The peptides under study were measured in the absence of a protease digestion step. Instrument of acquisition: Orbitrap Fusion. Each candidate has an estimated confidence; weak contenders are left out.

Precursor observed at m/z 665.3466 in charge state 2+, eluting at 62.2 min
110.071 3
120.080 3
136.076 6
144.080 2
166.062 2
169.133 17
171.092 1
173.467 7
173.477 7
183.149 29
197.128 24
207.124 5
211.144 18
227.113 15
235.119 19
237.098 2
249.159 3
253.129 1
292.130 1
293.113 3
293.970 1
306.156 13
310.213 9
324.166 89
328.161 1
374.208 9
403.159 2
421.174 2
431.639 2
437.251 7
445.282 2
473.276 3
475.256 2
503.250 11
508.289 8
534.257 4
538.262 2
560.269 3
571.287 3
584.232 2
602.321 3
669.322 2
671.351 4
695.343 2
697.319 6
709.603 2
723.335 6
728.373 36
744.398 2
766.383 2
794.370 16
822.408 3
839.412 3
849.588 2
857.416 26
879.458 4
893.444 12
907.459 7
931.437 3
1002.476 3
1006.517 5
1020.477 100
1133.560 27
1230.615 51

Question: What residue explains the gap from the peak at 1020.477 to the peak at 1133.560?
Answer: The gap comes to 113.083. The residue that fits is leucine or isoleucine (L/I), residue mass 113.084.

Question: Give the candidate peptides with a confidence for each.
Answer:
1. VPIYEGYALPHA - 0.99

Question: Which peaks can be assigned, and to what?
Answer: immonium H (110.071) | immonium Y (136.076) | a2 (169.133) | internal PI-CO (183.149) | b2 (197.128) | internal PH-CO (207.124) | internal PI (211.144) | y2 (227.113) | internal PH (235.119) | internal GYA (292.130) | internal YE (293.113) | y3-H2O (306.156) | b3 (310.213) | y3 (324.166) | internal PIY (374.208) | internal EGYA (421.174) | y4 (437.251) | a4 (445.282) | b4 (473.276) | internal PIYE (503.250) | y5 (508.289) | internal PIYEG (560.269) | b5 (602.321) | y6 (671.351) | internal PIYEGY (723.335) | y7 (728.373) | b7 (822.408) | y8-H2O (839.412) | y8 (857.416) | b8 (893.444) | y9-H2O (1002.476) | b9 (1006.517) | y9 (1020.477) | y10 (1133.560) | y11 (1230.615)

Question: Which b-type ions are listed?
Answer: b2, b3, b4, b5, b7, b8 and b9.

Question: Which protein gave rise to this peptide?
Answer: Actin, cytoplasmic 2 (ACTG1, P63261), residues 163 to 174 (not unique: other genes encoding it, 6).

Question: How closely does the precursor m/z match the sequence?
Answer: Calculation gives m/z 665.3455, hence an error of +1.6 ppm.